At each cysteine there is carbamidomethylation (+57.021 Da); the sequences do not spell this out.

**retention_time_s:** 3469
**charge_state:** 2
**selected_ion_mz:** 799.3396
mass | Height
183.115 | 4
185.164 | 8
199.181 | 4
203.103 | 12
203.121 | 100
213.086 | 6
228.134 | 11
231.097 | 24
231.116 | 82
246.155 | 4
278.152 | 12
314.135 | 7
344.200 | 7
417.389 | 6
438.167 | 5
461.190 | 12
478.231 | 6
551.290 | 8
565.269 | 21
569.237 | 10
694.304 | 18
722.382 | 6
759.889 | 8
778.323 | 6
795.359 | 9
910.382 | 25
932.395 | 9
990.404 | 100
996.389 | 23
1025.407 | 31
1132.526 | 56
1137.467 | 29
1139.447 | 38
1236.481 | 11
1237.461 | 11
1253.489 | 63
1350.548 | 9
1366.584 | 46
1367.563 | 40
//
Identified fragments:
mz,ion
278.15,y2
478.23,y4
565.27,y5
694.30,y6
795.36,y7
910.38,y8
1025.41,y9
1139.45,y10
1367.56,y12
231.12,b2
344.20,b3
778.32,y7-NH3
1236.48,y11-H2O
1237.46,y11-NH3
1350.55,y12-NH3
203.12,a2
203.10,int(TE-CO)
213.09,int(TE-H2O)
231.10,int(TE)
Candidate peptides:
* MVIN[+0.9840]NDDTESAEMK (prob. 0.50)
* MVINNDDTESAEMK with an M+1 precursor (prob. 0.45)
Protein: HEAT repeat-containing protein 1 (HEATR1, Q9H583) | Observed mass: 1596.665 Da

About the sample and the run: The sample analysed here came from Homo sapiens. Dissociation method: HCD.